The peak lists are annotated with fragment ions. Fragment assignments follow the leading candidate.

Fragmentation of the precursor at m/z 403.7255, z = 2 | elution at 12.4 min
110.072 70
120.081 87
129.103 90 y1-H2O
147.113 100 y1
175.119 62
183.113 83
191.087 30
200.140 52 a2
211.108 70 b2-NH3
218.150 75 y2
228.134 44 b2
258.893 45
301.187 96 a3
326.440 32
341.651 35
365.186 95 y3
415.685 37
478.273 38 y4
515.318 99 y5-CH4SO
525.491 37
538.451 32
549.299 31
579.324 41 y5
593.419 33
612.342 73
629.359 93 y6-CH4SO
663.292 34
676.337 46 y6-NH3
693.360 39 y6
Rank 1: LNTLM(ox)AK (prob. 99%)
Formula: C34H63N9O11S; Theoretical neutral mass: 805.4368 Da; Precursor mass error: -0.4 ppm; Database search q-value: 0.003; Residues whose order the peaks leave open: none

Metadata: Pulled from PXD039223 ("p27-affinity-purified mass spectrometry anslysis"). Proteins were cut into peptides with trypsin. Acquired on Q Exactive HF with HCD.